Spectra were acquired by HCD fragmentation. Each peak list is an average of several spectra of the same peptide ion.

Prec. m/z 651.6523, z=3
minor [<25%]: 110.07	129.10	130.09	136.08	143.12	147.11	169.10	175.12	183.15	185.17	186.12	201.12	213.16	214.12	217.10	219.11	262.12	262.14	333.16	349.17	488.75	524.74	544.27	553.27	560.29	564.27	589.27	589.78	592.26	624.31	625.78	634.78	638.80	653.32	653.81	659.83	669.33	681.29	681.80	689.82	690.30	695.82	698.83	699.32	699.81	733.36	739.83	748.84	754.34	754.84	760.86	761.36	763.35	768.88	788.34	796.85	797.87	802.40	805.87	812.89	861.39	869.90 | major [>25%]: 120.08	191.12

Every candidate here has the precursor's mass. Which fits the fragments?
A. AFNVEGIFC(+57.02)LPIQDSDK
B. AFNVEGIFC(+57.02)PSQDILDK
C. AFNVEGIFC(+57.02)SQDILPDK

A, sequence AFNVEGIFC(+57.02)LPIQDSDK. Matched ions (b and y): 8 for A, 5 for B and 5 for C.

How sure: 0.99
What each peak is:
immonium F: 120.08
y1-H2O+: 129.10
y1-NH3+: 130.09
y1+: 147.11
NV-CO internal: 186.12
a2+: 191.12
NV internal: 214.12
b2+: 219.11
FN internal: 262.12
y2+: 262.14
b3+: 333.16
y3+: 349.17
y5+: 592.26
y11-NH3++: 659.83
y13++: 761.36
y7+: 802.40